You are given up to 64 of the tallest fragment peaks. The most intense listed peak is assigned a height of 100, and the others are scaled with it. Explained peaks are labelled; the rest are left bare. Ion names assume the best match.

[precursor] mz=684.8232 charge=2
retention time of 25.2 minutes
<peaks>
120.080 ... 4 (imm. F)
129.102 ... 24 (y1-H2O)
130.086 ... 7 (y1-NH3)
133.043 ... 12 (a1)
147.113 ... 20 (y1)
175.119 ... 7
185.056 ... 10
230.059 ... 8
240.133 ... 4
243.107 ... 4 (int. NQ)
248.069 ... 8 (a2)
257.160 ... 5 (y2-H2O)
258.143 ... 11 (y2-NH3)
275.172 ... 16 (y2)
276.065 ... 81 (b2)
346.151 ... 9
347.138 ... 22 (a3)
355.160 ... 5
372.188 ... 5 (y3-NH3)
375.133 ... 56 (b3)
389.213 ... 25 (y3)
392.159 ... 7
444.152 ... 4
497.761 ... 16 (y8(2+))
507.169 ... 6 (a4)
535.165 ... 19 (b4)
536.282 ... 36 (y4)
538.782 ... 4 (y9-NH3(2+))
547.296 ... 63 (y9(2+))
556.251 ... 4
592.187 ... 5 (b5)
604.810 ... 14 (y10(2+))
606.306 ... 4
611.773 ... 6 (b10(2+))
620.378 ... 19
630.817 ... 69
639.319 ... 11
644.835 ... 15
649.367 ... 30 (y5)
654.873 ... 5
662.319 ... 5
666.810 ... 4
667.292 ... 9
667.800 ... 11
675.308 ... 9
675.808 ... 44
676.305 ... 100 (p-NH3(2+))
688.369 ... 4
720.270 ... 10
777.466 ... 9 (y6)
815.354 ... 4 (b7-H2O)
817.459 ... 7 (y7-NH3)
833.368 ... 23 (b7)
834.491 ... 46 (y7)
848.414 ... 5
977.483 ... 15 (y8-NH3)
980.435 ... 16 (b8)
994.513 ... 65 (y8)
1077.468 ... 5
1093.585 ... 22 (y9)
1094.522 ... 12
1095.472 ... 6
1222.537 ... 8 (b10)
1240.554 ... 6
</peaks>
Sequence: C[Carbamidomethyl]DVC[Carbamidomethyl]GKIFNQK
Probability: 0.99
Other candidates: none in contention
Modified residues: carbamidomethylation on C1 and carbamidomethylation on C4 | Elemental formula: C57H93N17O18S2 | Cleavages seen: 10 of 10 | Measured neutral mass: 1367.632 Da | Order not fixed by the main ion series: none

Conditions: Sample details: run type: standard. Fragmented by HCD. Source: synthetic peptides.